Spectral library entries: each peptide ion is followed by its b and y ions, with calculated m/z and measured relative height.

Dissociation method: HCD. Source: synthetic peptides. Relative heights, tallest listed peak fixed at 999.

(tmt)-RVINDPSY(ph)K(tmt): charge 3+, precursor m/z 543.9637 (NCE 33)
-----
299.716: 10 = b3^2
356.737: 30 = b4^2
376.276: 10 = y1
402.199: 70 = y4^2
414.250: 999 = b5^2
803.390: 130 = y4
827.494: 10 = b5
-----

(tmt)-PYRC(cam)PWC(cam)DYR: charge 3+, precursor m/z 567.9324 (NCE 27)
-----
175.119: 30 = y1
323.697: 20 = b3^2
338.182: 679 = y2
403.713: 20 = b4^2
448.690: 10 = y6^2
452.239: 10 = b5^2
545.279: 10 = b6^2
613.240: 10 = y4
625.294: 10 = b7^2
682.807: 999 = b8^2
764.339: 20 = b9^2
896.372: 10 = y6
-----

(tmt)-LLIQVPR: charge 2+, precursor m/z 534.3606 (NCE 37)
-----
175.119: 220 = y1
272.172: 320 = y2
343.254: 450 = b1
371.240: 80 = y3
456.338: 549 = b2
499.299: 130 = y4
569.422: 549 = b3
612.383: 240 = y5
697.481: 999 = b4
725.467: 470 = y6
796.549: 390 = b5
-----

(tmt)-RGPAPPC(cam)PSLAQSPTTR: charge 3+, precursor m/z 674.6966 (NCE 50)
-----
175.119: 579 = y1
193.639: 170 = b1^2
222.150: 290 = b2^2
237.637: 20 = y4^2
270.676: 260 = b3^2
276.167: 130 = y2
306.195: 440 = b4^2
354.721: 999 = b5^2
377.214: 50 = y3
386.271: 260 = b1
403.248: 300 = b6^2
443.293: 90 = b2
474.267: 260 = y4
483.263: 230 = b7^2
531.789: 30 = b8^2
540.346: 260 = b3
561.299: 270 = y5
575.305: 130 = b9^2
611.383: 500 = b4
631.847: 20 = b10^2
689.358: 90 = y6
760.395: 190 = y7
805.488: 30 = b6
873.479: 80 = y8
960.511: 90 = y9
965.519: 40 = b7
1057.564: 130 = y10
1149.604: 10 = b9
1217.594: 20 = y11
1314.647: 20 = y12
-----

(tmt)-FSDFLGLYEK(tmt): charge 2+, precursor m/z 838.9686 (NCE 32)
-----
376.276: 430 = y1
377.239: 260 = b1
464.271: 120 = b2
505.318: 240 = y2
579.298: 999 = b3
668.382: 350 = y3
726.366: 320 = b4
781.466: 120 = y4
838.487: 519 = y5
896.472: 250 = b6
951.571: 190 = y6
1009.556: 250 = b7
1098.640: 420 = y7
1172.619: 110 = b8
1213.667: 70 = y8
1300.699: 180 = y9
1301.661: 250 = b9
-----

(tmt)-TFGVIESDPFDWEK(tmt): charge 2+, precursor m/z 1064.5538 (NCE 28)
-----
331.218: 141 = b1
376.276: 221 = y1
478.286: 115 = b2
505.318: 88 = y2
535.308: 97 = b3
634.376: 256 = b4
691.398: 557 = y3
747.460: 203 = b5
806.425: 44 = y4
876.503: 186 = b6
899.448: 9 = y13^2
953.493: 18 = y5
963.535: 80 = b7
1050.546: 999 = y6
1078.562: 884 = b8
1165.573: 62 = y7
1252.605: 115 = y8
1322.683: 27 = b10
1381.647: 124 = y9
1437.710: 239 = b11
1494.731: 106 = y10
1623.789: 9 = b12
1650.821: 35 = y12
1752.832: 18 = b13
-----

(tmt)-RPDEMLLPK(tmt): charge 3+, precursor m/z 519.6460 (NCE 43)
-----
193.639: 40 = b1^2
237.168: 60 = y2^2
242.166: 20 = b2^2
299.679: 999 = b3^2
364.200: 150 = b4^2
376.276: 230 = y1
386.271: 50 = b1
429.721: 100 = b5^2
473.328: 609 = y2
483.324: 20 = b2
486.263: 50 = b6^2
542.805: 10 = b7^2
586.413: 40 = y3
598.351: 70 = b3
727.394: 30 = b4
858.434: 30 = b5
959.580: 20 = y6
971.518: 20 = b6
-----

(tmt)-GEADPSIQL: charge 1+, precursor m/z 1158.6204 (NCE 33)
-----
260.160: 20 = y2
287.192: 20 = b1
416.234: 100 = b2
487.271: 80 = b3
557.329: 30 = y5
602.298: 999 = b4
699.351: 30 = b5
786.383: 130 = b6
899.467: 100 = b7
1027.526: 80 = b8
-----

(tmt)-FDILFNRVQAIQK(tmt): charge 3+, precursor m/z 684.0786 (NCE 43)
-----
376.276: 529 = y1
377.239: 200 = b1
492.266: 999 = b2
504.334: 460 = y2
536.345: 40 = y7^2
568.327: 100 = b7^2
593.367: 40 = y8^2
605.350: 400 = b3
617.418: 220 = y3
617.861: 20 = b8^2
666.901: 40 = y9^2
681.890: 70 = b9^2
688.456: 220 = y4
717.409: 70 = b10^2
718.434: 460 = b4
723.443: 60 = y10^2
773.951: 30 = b11^2
779.985: 200 = y11^2
816.514: 130 = y5
837.499: 80 = y12^2
865.502: 140 = b5
915.582: 90 = y6
979.545: 60 = b6
1185.727: 10 = y8
1362.773: 20 = b9
-----

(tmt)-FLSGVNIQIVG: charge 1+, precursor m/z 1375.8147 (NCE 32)
-----
377.239: 200 = b1
490.323: 200 = b2
577.355: 200 = b3
634.376: 320 = b4
733.445: 460 = b5
847.488: 999 = b6
960.572: 609 = b7
1088.630: 969 = b8
1201.714: 460 = b9
1300.783: 220 = b10
-----

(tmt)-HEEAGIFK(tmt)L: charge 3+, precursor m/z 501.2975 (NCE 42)
-----
132.102: 120 = y1
184.118: 120 = b1^2
248.639: 280 = b2^2
313.161: 769 = b3^2
348.679: 350 = b4^2
367.229: 999 = b1
377.190: 320 = b5^2
489.360: 929 = y2
496.272: 609 = b2
625.314: 569 = b3
636.428: 949 = y3
696.351: 390 = b4
749.512: 50 = y4
753.373: 999 = b5
806.534: 70 = y5
866.457: 70 = b6
877.571: 30 = y6
-----

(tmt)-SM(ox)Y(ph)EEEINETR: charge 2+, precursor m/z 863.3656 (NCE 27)
-----
175.119: 330 = y1
276.167: 999 = y2
317.202: 190 = b1
405.209: 100 = y3
464.238: 70 = b2
519.252: 280 = y4
632.336: 320 = y5
761.379: 260 = y6
836.310: 130 = b4
890.421: 190 = y7
965.352: 150 = b5
1094.395: 290 = b6
1207.479: 210 = b7
1321.522: 130 = b8
1409.529: 100 = y10
1450.565: 410 = b9
1551.612: 70 = b10
-----